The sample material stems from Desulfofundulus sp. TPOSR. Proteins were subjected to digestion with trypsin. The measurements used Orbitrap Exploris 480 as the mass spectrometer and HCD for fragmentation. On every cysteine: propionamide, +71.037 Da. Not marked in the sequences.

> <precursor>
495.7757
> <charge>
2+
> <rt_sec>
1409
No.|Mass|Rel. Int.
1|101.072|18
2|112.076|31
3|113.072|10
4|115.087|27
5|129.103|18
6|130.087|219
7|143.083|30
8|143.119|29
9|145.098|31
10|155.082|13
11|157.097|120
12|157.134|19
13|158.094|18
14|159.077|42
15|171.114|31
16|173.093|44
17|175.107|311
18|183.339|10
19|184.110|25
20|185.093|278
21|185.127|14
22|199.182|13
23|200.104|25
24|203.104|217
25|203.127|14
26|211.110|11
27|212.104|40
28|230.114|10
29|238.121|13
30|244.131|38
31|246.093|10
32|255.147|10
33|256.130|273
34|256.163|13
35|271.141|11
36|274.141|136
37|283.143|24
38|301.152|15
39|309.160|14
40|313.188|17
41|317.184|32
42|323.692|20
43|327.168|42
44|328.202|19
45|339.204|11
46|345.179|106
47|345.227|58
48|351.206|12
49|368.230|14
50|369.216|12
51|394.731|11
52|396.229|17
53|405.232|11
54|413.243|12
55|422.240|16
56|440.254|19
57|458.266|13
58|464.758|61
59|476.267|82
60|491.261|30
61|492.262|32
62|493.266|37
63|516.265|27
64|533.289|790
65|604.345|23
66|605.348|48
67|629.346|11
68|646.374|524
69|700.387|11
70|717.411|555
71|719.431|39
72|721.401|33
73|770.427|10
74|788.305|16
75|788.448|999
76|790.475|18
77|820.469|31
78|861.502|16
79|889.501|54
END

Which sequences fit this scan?
TTAALGMGLR
ID confidence: 99%

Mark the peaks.
115.09	int(AA-CO)
143.08	int(AA)
143.12	int(LG-CO)
145.10	int(TA-CO)
155.08	int(TA-H2O)
158.09	y1-NH3
171.11	int(LG)
173.09	int(TA)
175.11	a2
185.09	b2-H2O
203.10	b2
244.13	int(TAA)
246.09	int(GMG)
256.13	b3-H2O
274.14	b3
313.19	int(AALG)
317.18	a4
323.69	y6(2+)
327.17	b4-H2O
328.20	y3-NH3
345.18	b4
345.23	y3
394.73	y8(2+)
440.25	b5-H2O
458.27	b5
476.27	y4
516.27	y5-NH3
533.29	y5
629.35	y6-NH3
646.37	y6
700.39	y7-NH3
717.41	y7
788.45	y8
889.50	y9
Another precursor seems to contribute: GAAALLSAASR (2+, m/z 494.28): b3 200.10, b4 271.14, y5 491.26, y6 604.35